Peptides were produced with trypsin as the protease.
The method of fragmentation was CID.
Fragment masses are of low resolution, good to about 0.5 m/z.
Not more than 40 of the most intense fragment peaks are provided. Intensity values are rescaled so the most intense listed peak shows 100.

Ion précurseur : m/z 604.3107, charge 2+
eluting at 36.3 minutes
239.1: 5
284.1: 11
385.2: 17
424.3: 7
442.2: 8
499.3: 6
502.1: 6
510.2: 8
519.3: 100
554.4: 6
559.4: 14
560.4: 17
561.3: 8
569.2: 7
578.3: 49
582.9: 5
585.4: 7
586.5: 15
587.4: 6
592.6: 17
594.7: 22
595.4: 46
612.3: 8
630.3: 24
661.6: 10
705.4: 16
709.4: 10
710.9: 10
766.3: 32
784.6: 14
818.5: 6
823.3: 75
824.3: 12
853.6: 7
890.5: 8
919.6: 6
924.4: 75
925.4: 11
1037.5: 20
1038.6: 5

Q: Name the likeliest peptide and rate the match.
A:
1. AVITGGMPYGNK: 0.99

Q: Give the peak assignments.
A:
mz,ion
284.1,b3
385.2,b4
424.3,b5-H2O
442.2,b5
499.3,b6
519.3,y10++
578.3,y5
595.4,prec-H2O++
612.3,b7-H2O
630.3,b7
709.4,y6
766.3,y7
823.3,y8
824.3,y8 13C
890.5,b9
919.6,a10
924.4,y9
925.4,y9 13C
1037.5,y10
1038.6,y10 13C

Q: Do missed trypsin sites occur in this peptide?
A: No site was missed.